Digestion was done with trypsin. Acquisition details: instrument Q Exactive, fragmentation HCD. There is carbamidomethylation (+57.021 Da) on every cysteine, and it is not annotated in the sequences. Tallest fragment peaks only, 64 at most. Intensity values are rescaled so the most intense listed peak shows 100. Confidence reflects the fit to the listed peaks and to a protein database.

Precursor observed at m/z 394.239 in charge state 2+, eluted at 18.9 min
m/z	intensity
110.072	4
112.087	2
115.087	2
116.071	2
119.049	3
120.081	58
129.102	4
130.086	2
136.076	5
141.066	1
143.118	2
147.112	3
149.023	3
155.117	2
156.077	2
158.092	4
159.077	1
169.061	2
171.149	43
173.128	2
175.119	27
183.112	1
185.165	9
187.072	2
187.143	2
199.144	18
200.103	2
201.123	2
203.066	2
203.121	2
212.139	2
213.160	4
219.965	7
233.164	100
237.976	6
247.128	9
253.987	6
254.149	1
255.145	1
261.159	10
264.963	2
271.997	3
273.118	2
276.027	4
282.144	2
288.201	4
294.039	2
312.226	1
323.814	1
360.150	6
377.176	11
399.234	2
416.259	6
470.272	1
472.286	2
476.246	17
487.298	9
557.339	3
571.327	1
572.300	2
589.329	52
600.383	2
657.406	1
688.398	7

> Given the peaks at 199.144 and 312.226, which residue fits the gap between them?
They sit 113.082 apart, and that matches leucine or isoleucine (L/I) (residue mass 113.084).

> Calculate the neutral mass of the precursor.
786.463 Da; that is (m/z − 1.00728) times 2.

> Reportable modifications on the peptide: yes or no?
No modifications to list.

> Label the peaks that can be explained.
589.329	y5
171.149	a2
175.119	y1
199.144	b2
476.246	y4
377.176	y3
688.398	y6
360.150	y3-NH3
158.092	y1-NH3
112.087	immonium R-NH3
273.118	y2-NH3
572.300	y5-NH3
312.226	b3

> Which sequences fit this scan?
1) VVLVSDR (99%)

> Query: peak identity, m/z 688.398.
The signal at m/z 688.398 is annotated y6: the last 6 residues (VLVSDR), charge 1+.